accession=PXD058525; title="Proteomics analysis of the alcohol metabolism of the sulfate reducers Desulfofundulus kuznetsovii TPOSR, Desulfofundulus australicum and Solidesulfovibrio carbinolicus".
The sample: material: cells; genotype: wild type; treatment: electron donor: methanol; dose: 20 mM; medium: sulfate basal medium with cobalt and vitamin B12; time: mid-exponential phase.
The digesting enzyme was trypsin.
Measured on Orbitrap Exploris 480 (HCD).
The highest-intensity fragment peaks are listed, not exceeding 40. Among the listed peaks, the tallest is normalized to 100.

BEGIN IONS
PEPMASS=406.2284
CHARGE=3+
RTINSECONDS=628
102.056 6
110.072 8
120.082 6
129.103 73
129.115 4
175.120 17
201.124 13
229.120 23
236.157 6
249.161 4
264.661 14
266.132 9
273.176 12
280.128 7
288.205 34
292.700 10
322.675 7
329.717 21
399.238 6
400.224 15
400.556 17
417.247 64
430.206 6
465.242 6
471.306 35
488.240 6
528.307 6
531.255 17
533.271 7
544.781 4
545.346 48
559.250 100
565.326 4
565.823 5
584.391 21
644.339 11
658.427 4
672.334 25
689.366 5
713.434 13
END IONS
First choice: SGREEIKEIR
Probability: 99%
Modified residues: none | Formula: C50H89N17O18 | Matched intensity: 63% | Cleavages seen: 7 of 9 | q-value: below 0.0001 | Neutral mass: 1215.663 Da | Order taken from the database: G2-E4
Peak assignments: 102.06: E immonium | 129.12: R immonium | 175.12: y1 | 264.66: y4-NH3^2 | 273.18: y4^2 | 280.13: b5^2 | 288.21: y2 | 329.72: y5^2 | 399.24: y3-H2O | 400.22: p-H2O^3 | 400.56: p-NH3^3 | 417.25: y3 | 430.21: b4 | 465.24: b8^2 | 531.26: a5 | 545.35: y4 | 559.25: b5 | 565.33: y9^2 | 565.82: y9^2 M+1 | 644.34: a6 | 658.43: y5 | 672.33: b6